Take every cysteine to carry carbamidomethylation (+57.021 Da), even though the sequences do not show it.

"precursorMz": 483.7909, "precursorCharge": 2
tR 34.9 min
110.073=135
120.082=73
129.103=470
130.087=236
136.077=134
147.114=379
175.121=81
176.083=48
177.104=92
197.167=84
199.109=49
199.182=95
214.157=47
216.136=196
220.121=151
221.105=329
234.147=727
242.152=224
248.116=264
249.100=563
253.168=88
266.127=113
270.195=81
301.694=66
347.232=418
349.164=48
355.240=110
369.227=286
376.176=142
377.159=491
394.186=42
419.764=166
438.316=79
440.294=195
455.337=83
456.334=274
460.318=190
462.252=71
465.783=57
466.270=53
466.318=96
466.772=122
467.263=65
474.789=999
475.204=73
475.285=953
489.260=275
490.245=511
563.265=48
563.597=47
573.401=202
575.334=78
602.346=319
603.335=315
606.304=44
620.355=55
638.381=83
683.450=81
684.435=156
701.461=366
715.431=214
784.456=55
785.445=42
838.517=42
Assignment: QHQLILSK (0.99)
Modified residues: none | Monoisotopic mass: 965.5658 Da | Error: +1.5 ppm | Intensity explained: 73% | Cleavages seen: 7 of 7 | From protein: Stromal membrane-associated protein 1 (SMAP1, Q8IYB5) | Protein's organism: Homo sapiens | Neutral mass: 965.567 Da | Order taken from the database: none
What each peak is:
- immonium H, 110.073
- y1-H2O, 129.103
- y1-NH3, 130.087
- y1, 147.114
- internal QL-CO, 214.157
- y2-H2O, 216.136
- y2, 234.147
- internal QL, 242.152
- b2-H2O, 248.116
- b2-NH3, 249.100
- b2, 266.127
- y3, 347.232
- b3-H2O, 376.176
- b3-NH3, 377.159
- b3, 394.186
- y7²⁺, 419.764
- y4, 460.318
- p-H2O²⁺, 474.789
- p-NH3²⁺, 475.285
- b4-H2O, 489.260
- b4-NH3, 490.245
- y5, 573.401
- b5-H2O, 602.346
- b5-NH3, 603.335
- b5, 620.355
- y6-H2O, 683.450
- y6-NH3, 684.435
- y6, 701.461
- b6-H2O, 715.431
- y7, 838.517

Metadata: The sample was taken from Homo sapiens. Fragmentation | HCD.